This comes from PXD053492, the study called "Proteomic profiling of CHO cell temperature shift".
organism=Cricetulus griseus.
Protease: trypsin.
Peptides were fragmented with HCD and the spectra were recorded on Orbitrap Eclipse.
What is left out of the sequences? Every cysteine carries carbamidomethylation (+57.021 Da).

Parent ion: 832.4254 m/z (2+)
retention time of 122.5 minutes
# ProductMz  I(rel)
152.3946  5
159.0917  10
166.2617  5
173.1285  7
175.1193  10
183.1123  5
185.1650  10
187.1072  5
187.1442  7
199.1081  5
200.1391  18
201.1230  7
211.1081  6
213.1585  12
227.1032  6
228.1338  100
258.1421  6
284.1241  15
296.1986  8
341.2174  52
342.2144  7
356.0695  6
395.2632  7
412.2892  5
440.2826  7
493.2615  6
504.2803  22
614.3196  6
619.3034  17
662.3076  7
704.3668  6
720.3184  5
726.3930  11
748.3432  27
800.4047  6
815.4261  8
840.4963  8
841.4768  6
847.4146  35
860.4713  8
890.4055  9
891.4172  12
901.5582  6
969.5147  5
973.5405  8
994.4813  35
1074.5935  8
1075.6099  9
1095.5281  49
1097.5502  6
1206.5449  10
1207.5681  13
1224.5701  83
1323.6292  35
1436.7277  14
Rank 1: LNLVETFVEDSELR
Confidence: 99%
PTMs: none | Theoretical neutral mass: 1662.8465 Da | Precursor mass error: -6.1 ppm | Matched intensity: 66% | Backbone bonds with an ion: 10 of 13 | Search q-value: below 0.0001 | Precursor neutral mass: 1662.836 Da | Stretches of unproven order: L1-N2, S11-L13
Fragment ions: y1 175.1193, y4 504.2803, y5 619.3034, y6 748.3432, y7 847.4146, y8 994.4813, y9 1095.5281, y10 1224.5701, y11 1323.6292, y12 1436.7277, b2 228.1338, b3 341.2174, b4 440.2826, b2-NH3 211.1081, a2 200.1391, a4 412.2892, int. LV-CO 185.1650, int. LV 213.1585